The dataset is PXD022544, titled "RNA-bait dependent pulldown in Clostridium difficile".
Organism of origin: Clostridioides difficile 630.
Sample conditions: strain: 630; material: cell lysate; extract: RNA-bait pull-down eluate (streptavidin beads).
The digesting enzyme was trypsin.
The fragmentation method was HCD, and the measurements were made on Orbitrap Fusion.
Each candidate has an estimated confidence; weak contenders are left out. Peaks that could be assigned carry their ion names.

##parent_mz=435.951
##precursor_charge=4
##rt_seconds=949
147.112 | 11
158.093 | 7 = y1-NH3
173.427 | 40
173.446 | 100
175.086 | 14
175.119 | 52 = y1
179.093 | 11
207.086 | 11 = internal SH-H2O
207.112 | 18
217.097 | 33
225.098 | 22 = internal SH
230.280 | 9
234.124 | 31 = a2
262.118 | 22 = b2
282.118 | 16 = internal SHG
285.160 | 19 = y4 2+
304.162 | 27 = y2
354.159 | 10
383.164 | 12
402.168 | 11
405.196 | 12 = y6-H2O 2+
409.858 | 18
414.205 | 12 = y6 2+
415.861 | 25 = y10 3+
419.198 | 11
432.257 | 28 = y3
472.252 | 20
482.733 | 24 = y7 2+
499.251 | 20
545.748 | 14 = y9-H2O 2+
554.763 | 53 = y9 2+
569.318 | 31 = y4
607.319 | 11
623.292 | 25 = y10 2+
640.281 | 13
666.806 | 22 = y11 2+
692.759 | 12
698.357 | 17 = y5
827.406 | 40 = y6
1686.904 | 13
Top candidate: FNFSHGSHEEHKER - confident, 99%
Elemental formula: C75H105N25O24
Calculated monoisotopic mass: 1739.7764 Da
Backbone bonds with an ion: 11 of 13
Neutral mass: 1739.775 Da
Order not fixed by the main ion series: F1-N2, G6-S7